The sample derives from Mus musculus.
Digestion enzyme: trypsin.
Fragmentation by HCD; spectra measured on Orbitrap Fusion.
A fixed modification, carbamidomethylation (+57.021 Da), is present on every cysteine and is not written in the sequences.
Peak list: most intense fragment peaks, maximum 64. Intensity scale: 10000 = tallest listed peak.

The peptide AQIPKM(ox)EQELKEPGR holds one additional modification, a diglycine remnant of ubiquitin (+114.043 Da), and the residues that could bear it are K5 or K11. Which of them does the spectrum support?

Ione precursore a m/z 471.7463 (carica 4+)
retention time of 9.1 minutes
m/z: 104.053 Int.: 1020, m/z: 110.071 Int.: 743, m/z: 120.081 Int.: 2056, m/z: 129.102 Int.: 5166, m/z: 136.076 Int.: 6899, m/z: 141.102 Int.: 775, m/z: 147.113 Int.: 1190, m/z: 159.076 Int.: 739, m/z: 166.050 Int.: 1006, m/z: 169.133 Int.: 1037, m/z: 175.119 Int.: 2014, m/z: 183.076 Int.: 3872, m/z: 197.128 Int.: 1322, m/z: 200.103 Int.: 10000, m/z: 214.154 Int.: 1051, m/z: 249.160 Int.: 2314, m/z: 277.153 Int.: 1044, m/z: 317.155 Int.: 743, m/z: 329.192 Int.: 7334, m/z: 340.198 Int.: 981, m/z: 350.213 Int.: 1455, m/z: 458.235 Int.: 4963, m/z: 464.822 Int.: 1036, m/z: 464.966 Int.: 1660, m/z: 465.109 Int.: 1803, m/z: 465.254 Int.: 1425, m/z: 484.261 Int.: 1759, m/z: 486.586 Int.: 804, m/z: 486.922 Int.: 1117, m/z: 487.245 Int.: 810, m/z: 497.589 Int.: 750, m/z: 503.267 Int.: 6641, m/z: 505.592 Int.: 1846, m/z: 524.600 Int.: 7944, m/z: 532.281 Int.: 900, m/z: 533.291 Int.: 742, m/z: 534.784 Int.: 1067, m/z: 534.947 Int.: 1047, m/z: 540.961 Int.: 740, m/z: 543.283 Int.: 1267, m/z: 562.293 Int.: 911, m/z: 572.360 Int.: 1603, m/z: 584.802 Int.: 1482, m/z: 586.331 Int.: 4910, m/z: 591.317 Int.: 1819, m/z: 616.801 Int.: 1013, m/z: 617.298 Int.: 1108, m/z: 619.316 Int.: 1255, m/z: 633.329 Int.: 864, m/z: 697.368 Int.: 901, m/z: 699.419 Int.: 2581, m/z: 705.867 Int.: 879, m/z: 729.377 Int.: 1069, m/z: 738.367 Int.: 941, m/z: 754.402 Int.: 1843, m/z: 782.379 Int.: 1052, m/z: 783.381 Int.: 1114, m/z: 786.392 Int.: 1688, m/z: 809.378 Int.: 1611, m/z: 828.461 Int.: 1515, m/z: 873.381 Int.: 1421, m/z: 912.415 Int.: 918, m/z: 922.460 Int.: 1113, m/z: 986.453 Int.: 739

Site assignment: K5 (AQIPK(gg)M(ox)EQELKEPGR). When tested against y5 at 586.331, y6 at 699.419 and y7 at 828.461, the placement at K5 holds and the placement at K11 does not.

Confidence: secure
Interpreted peaks:
200.103: b2
524.600: y12+++
329.192: y3
458.235: y4
586.331: y5
183.076: b2-NH3
699.419: y6
175.119: y1
754.402: y12-CH4SO++
786.392: y12++
828.461: y7
584.802: y10-CH4SO++
350.213: y6++
873.381: int PK(gg)M(ox)EQE
543.283: y9++
617.298: y10++ M+1
782.379: b6-NH3
104.053: imm(M)
616.801: y10++
340.198: int PK(gg)
562.293: y13+++